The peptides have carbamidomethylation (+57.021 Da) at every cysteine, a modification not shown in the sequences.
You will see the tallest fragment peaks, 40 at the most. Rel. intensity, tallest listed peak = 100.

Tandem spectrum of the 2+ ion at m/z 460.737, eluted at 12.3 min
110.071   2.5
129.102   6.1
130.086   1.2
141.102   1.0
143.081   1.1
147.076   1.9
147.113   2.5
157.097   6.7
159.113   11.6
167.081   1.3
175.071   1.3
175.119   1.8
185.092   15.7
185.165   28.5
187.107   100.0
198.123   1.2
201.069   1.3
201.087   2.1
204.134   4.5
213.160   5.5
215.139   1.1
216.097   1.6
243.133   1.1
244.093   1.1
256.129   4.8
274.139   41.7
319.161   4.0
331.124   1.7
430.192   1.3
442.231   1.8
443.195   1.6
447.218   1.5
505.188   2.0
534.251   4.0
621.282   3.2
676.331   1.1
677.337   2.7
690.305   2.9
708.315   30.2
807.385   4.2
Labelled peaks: y1+ +K (147.11) | y2+ +G (204.13) | y3+ +D (319.16) | y4+ +Q (447.22) | y5+ +S (534.25) | y6+ +S (621.28) | y7+ +S (708.32) | y8+ +V (807.39) | b2+ +LV (213.16) | y1-H2O+ (129.10) | y1-NH3+ (130.09) | y2-NH3+ (187.11) | y4-NH3+ (430.19) | y7-H2O+ (690.31) | a2+ (185.17) | internal-SS-CO (147.08) | internal-SS (175.07) | internal-SQ (216.10) | internal-QD (244.09) | internal-VSS-H2O (256.13) | internal-VSS (274.14) | internal-SQD (331.12)
Best candidate: LVSSSQDGK (near certain)
Mods: none; Elemental formula: C37H65N11O16; Intensity explained: 81%; Bond coverage: 8 of 8; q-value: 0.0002; Protein's organism: Bos taurus; Observed mass: 919.459 Da; Stretches of unproven order: none

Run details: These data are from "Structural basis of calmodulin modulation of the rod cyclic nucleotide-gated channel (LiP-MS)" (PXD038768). Sample organism: Bos taurus. Recorded for this sample: material: rod outer segment membranes. Protease: trypsin. The peptide ions were fragmented by HCD; the mass spectrometer was Orbitrap Exploris 480.